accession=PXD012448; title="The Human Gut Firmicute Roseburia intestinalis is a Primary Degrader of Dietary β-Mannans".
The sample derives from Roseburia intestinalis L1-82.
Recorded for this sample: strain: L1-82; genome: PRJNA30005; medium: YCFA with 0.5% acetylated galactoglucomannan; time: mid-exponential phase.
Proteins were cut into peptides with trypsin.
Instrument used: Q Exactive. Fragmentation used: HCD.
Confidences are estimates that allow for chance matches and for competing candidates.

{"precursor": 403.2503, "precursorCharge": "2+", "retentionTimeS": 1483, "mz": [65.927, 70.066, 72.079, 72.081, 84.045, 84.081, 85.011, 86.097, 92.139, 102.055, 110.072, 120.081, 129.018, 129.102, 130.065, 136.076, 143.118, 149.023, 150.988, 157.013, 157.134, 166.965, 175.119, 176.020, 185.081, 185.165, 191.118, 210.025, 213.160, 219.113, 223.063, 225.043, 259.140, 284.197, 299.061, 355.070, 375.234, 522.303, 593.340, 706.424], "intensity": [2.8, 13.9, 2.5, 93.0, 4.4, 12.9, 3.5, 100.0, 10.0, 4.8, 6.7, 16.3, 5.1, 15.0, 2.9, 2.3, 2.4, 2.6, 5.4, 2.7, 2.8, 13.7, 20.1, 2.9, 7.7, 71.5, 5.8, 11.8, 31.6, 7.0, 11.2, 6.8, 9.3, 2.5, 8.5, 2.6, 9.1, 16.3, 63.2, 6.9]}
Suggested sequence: VLAFVTR, almost certain
Modifications: none | Formula: C38H64N10O9 | Monoisotopic mass: 804.4858 Da | Precursor error: +0.3 ppm | Explained intensity: 73% | Bond coverage: 5 of 6 | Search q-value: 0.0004
Peak assignments:
* 72.08 = imm V
* 86.10 = imm L/I
* 120.08 = imm F
* 175.12 = y1
* 185.17 = a2
* 191.12 = internal-AF-CO
* 213.16 = b2
* 219.11 = internal-AF
* 259.14 = y2-NH3
* 284.20 = b3
* 375.23 = y3
* 522.30 = y4
* 593.34 = y5
* 706.42 = y6